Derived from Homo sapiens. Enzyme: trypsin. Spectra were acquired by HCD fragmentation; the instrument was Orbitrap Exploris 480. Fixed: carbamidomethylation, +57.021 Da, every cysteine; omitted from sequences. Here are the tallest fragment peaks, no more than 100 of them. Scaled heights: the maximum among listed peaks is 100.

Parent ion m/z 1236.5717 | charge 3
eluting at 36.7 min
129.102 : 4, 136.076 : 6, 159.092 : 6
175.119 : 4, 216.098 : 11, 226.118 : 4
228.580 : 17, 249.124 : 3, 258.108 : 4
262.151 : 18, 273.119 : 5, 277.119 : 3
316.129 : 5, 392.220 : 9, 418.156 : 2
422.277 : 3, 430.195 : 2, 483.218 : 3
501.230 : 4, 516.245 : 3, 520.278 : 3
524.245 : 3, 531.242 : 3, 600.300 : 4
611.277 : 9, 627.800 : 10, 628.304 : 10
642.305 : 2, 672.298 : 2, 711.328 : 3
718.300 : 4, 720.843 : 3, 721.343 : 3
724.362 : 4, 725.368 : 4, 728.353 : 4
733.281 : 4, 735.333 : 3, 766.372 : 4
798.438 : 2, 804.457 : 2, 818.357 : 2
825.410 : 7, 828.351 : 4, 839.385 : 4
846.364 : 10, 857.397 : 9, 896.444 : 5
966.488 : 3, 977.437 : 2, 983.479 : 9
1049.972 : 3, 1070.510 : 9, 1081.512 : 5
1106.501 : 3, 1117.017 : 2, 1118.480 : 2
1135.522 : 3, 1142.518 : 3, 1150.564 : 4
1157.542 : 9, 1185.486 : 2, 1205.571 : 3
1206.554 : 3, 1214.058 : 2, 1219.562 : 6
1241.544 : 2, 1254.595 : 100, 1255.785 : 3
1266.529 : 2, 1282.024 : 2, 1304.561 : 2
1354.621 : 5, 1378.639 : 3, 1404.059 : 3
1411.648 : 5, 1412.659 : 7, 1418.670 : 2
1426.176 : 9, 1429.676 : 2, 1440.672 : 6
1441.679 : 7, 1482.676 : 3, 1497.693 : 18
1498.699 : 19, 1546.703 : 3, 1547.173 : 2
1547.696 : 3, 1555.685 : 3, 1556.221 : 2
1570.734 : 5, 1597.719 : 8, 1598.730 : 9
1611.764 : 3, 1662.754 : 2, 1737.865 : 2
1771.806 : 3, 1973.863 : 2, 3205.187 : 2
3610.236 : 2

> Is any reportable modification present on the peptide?
No.

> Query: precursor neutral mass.
Subtract 1.00728 from the m/z and multiply the result by 3: 3706.693 Da.

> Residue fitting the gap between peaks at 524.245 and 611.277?
Taking the difference yields 87.032, in agreement with serine (S), residue mass 87.032.

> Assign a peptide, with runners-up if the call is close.
1) SQGLDVQEPPVKDGGDLSDCLGWPSSSATLSFDSR | 0.99

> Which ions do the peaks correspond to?
159.092,imm. W
175.119,y1
216.098,b2
258.108,internal QE
262.151,y2
273.119,b3
422.277,internal PPVK
430.195,internal PSSSA
483.218,b5-H2O
501.230,b5
524.245,y4
531.242,internal PSSSAT
600.300,b6
611.277,y5
627.800,y12²⁺
628.304,y12²⁺ 13C
711.328,b7-NH3
720.843,y13²⁺
721.343,y13²⁺ 13C
724.362,y6
728.353,b7
825.410,y7
839.385,b8-H2O
857.397,b8
896.444,y8
983.479,y9
1070.510,y10
1150.564,b11
1157.542,y11
1254.595,y12
1354.621,b26-NH3²⁺
1440.672,y13
1441.679,y13 13C
1497.693,y14
1498.699,y14 13C

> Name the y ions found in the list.
y1, y2, y4, y5, y6, y7, y8, y9, y10, y11, y12, y13 and y14.

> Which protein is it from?
Centrosomal protein of 152 kDa (CEP152, O94986), residues 1552 to 1586.